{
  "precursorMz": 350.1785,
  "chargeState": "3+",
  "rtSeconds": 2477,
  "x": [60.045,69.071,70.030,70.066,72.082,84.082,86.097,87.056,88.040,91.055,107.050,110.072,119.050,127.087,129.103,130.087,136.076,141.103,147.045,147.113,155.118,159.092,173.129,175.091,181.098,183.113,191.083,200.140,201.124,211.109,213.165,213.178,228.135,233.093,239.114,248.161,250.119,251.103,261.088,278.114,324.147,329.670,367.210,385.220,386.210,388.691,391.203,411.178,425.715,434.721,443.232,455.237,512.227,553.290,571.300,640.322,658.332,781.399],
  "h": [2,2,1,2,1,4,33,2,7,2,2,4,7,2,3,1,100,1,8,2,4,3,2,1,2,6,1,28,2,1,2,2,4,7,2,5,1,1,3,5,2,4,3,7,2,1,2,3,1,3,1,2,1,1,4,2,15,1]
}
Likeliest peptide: YNISWHTK (0.99)
PTMs: none
Monoisotopic mass: 1047.5138 Da
Mass error: -0.1 ppm
Cleavages seen: 7 of 7
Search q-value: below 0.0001
Species: Cryptococcus neoformans
Measured neutral mass: 1047.514 Da
Stretches of unproven order: none
Identified fragments:
  147.113 y1
  248.161 y2
  385.220 y3
  571.300 y4
  658.332 y5
  329.670 y5 2+
  386.210 y6 2+
  443.232 y7 2+
  278.114 b2
  129.103 y1-H2O
  130.087 y1-NH3
  367.210 y3-H2O
  553.290 y4-H2O
  640.322 y5-H2O
  434.721 y7-NH3 2+
  261.088 b2-NH3
  250.119 a2
  173.129 IS-CO internal
  183.113 IS-H2O internal
  200.140 NI-CO internal
  201.124 IS internal
  228.135 NI internal
  239.114 HT internal
  324.147 WH internal
  411.178 SWH internal
  512.227 SWHT internal
  60.045 imm S
  84.082 imm K-NH3
  86.097 imm L/I
  87.056 imm N
  110.072 imm H
  136.076 imm Y
  159.092 imm W

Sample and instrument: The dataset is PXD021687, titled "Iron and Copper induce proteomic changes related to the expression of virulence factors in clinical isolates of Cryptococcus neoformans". The biological source of the sample is Cryptococcus neoformans VNI. Conditions of this sample: strain: clinical isolate 2807 (VNI); material: cytoplasmic protein extract of yeast cells; medium: minimal medium. The protease here was trypsin. Instrument = Q Exactive HF.